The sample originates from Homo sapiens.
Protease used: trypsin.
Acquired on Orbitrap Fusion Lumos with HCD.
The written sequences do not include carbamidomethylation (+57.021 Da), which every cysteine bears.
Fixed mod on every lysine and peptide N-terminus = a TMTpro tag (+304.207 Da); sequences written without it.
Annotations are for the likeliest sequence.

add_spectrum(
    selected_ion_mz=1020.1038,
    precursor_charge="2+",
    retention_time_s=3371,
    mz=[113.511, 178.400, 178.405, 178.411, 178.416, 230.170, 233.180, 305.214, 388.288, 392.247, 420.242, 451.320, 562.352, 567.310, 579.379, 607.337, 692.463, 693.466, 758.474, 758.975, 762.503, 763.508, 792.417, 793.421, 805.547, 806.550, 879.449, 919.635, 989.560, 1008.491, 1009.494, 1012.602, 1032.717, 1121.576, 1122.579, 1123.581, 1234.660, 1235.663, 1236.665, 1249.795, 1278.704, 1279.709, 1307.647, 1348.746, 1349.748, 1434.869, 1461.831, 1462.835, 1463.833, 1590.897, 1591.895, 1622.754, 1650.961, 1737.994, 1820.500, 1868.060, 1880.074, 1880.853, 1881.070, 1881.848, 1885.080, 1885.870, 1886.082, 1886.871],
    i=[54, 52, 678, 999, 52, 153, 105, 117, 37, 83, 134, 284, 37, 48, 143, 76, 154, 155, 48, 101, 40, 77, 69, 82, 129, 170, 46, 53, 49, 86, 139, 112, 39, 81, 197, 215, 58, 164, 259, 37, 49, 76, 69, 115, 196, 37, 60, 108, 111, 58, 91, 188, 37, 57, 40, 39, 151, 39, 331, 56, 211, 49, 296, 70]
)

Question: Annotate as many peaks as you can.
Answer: 305.21 -> intact tag; 392.25 -> b1; 451.32 -> y1; 562.35 -> y2-NH3; 579.38 -> y2; 607.34 -> b3; 692.46 -> y3; 792.42 -> b5; 805.55 -> y4; 879.45 -> b6; 1008.49 -> b7; 1121.58 -> b8; 1234.66 -> b9

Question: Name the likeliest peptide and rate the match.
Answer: SSQGQSELILLQK
Probability: 0.99

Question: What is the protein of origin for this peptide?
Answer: eIF5-mimic protein 1 (BZW2, Q9Y6E2), residues 333 to 345.